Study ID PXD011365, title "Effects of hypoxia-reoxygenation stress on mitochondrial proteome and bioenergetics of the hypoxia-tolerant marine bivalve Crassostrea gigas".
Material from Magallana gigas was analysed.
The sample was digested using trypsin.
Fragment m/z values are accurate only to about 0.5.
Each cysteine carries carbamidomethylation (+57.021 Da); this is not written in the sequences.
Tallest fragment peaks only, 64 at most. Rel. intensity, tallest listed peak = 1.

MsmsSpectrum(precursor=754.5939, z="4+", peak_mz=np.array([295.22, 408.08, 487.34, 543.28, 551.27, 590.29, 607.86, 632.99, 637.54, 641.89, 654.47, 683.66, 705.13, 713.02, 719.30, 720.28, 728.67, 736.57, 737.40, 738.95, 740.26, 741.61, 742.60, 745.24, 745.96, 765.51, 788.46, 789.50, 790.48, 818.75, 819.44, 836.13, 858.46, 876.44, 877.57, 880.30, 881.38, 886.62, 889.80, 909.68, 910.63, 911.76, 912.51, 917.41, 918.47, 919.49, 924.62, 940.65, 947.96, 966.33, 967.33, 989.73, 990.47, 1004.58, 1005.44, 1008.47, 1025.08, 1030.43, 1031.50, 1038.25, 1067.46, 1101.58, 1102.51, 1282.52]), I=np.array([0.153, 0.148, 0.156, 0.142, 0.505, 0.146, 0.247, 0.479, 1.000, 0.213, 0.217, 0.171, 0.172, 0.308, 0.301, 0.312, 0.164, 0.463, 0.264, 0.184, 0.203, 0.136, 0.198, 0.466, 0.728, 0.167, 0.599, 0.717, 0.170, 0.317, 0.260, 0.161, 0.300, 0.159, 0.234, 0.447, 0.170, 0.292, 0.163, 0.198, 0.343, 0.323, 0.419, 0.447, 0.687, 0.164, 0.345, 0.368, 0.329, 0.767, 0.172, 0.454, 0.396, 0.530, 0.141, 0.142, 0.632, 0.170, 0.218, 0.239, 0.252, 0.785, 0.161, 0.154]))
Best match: SKEYWDYEAHVVEWGQQDDYQIAR
Est. probability: 0.99
Modifications: none
Monoisotopic mass: 3014.3471 Da
Matched intensity: 29%
Bonds covered: 12 of 23
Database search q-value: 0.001
Protein: non-specific serine/threonine protein kinase (CGI_10009680, K1PUX5)
Organism: Magallana gigas
Ions assigned: 487.34: y(4) | 551.27: b(8)^2 | 705.13: b(11)^2 | 713.02: b(17)^3 | 736.57: y(18)^3 | 765.51: y(6) | 789.50: b(19)^3 | 818.75: b(13)^2 | 880.30: y(7) | 881.38: y(7) 13C | 886.62: b(21)^3 | 940.65: b(15)^2 | 947.96: b(23)^3 | 1004.58: b(16)^2 | 1008.47: y(8) | 1101.58: b(8) | 1102.51: b(8) 13C